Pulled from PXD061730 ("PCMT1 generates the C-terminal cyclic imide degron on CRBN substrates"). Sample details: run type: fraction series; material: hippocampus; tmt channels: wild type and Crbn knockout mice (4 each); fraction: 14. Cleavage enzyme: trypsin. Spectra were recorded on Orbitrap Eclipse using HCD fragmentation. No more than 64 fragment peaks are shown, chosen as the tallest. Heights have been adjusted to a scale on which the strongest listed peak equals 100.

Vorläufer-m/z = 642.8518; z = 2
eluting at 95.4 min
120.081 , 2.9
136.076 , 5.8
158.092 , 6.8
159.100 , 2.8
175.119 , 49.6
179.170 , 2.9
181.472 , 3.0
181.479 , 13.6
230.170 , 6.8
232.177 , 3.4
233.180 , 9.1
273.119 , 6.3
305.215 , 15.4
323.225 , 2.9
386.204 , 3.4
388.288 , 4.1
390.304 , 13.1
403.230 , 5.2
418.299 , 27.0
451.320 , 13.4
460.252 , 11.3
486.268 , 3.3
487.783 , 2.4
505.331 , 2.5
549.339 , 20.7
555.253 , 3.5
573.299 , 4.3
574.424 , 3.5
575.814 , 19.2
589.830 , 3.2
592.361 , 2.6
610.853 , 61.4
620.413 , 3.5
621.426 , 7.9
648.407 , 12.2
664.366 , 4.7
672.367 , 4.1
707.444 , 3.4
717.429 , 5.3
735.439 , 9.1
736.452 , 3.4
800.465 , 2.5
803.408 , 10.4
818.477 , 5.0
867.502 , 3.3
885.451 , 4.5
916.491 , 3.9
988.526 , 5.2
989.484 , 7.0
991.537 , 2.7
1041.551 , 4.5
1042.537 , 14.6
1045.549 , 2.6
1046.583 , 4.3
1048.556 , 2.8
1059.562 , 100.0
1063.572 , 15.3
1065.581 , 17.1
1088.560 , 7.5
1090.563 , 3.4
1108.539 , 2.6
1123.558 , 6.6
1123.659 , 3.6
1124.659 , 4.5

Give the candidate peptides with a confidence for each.
[+304.2071]-LMVSM[+15.9949]LDR
Match probability: 0.99
Other possibilities: none close

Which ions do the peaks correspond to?
y1-NH3 (158.092) | y1 (175.119) | y2-NH3 (273.119) | tag ion (305.215) | y3-NH3 (386.204) | a1 (390.304) | y3 (403.230) | b1 (418.299) | y4-CH4SO (486.268) | b2 (549.339) | y5-CH4SO (573.299) | p-CH4SO++ (610.853) | a3 (620.413) | b3 (648.407) | y6-CH4SO (672.367) | a4 (707.444) | b4-H2O (717.429) | b4 (735.439) | y7-CH4SO (803.408) | b5-CH4SO (818.477) | b7-CH4SO (1046.583)

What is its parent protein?
Sorcin (SRI, P30626, Homo sapiens), residues 77 to 84; number of other genes with the same peptide: 1.

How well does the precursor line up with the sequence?
The error is -0.9 ppm, given a calculated m/z of 642.8524.

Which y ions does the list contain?
y1 and y3.